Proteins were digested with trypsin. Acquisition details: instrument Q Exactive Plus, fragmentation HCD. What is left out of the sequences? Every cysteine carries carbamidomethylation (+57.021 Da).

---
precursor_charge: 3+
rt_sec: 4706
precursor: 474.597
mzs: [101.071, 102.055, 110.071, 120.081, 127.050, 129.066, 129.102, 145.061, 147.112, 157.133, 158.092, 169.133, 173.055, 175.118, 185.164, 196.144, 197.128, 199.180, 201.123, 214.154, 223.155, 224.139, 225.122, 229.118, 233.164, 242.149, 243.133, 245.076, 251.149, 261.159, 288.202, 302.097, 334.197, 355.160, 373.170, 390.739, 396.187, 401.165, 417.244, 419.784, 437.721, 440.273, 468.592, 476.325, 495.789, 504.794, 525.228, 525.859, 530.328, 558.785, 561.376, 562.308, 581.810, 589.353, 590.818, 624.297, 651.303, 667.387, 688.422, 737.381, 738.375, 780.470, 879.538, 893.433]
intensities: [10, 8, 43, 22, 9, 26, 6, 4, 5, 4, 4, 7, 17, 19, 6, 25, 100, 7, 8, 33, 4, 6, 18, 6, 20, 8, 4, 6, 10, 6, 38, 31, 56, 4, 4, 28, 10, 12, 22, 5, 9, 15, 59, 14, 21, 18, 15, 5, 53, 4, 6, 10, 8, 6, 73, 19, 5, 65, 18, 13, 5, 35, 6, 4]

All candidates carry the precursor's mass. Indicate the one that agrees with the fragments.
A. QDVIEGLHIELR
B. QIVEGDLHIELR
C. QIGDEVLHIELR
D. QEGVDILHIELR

(C)

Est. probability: 0.99
Fragment matches: 101.071 = a1, 102.055 = imm(E), 110.071 = imm(H), 145.061 = internal GD-CO, 158.092 = y1-NH3, 173.055 = internal GD, 175.118 = y1, 201.123 = internal EV-CO, 214.154 = a2, 223.155 = internal LH-CO, 224.139 = b2-H2O, 225.122 = b2-NH3, 229.118 = internal EV, 242.149 = b2, 243.133 = internal IE, 245.076 = internal DE, 251.149 = internal LH, 288.202 = y2, 302.097 = internal GDE, 334.197 = y5 2+, 390.739 = y6 2+, 396.187 = b4-H2O, 401.165 = internal GDEV, 417.244 = y3, 437.721 = b8-H2O 2+, 440.273 = y7 2+, 468.592 = p-H2O 3+, 495.789 = y8-H2O 2+, 504.794 = y8 2+, 525.228 = b5-H2O, 530.328 = y4, 558.785 = b10-H2O 2+, 562.308 = y9 2+, 581.810 = y10-H2O 2+, 590.818 = y10 2+, 624.297 = b6-H2O, 667.387 = y5, 737.381 = b7-H2O, 780.470 = y6, 879.538 = y7